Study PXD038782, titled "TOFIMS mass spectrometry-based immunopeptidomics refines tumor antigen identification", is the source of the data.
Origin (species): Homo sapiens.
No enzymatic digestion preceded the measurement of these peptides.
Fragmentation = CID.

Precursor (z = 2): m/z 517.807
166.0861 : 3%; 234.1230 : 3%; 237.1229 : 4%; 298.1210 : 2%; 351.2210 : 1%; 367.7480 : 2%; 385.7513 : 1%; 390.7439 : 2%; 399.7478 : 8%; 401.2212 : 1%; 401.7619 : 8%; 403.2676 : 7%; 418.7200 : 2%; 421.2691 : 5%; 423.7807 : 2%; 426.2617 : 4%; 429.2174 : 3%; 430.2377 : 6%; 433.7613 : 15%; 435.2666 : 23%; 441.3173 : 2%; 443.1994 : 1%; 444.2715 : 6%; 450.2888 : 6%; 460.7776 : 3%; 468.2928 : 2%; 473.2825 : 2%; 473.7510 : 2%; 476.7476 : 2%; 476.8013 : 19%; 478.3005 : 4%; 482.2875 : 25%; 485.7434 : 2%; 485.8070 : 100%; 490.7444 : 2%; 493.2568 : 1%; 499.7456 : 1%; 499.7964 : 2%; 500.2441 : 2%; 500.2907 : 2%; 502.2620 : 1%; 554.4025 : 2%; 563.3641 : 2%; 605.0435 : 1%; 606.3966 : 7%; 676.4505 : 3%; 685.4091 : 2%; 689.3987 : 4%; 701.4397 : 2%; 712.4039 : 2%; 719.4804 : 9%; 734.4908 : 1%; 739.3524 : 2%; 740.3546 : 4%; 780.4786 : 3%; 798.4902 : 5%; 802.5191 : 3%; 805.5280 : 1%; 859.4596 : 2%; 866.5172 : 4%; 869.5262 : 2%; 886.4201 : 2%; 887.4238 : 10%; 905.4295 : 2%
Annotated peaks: 166.09 (y1), 237.12 (y2), 478.30 (y4), 606.40 (y5), 719.48 (y6), 866.52 (y7), 433.76 (y7^2+), 482.29 (y8^2+), 429.22 (b4), 685.41 (b6), 798.49 (b7), 399.75 (b7^2+), 869.53 (b8), 435.27 (b8^2+), 802.52 (y7-CH4SO), 401.76 (y7-CH4SO^2+), 450.29 (y8-CH4SO^2+), 298.12 (b3-H2O), 734.49 (b7-CH4SO), 780.48 (b7-H2O), 390.74 (b7-H2O^2+), 805.53 (b8-CH4SO), 426.26 (b8-H2O^2+), 401.22 (a4), 485.81 (precursor-CH4SO^2+), 441.32 (internal-KKIA)
Peptide call: APM(ox)IKKIAF
Certainty: very strong, 99%
Competing matches: -
Mods: oxidation on M3; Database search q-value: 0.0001; Protein match: Telomere-associated protein RIF1 (RIF1, Q5UIP0); Protein positions: 286-294; Protein's organism: Homo sapiens; Measured neutral mass: 1033.599 Da; Order not shown by the fragments: none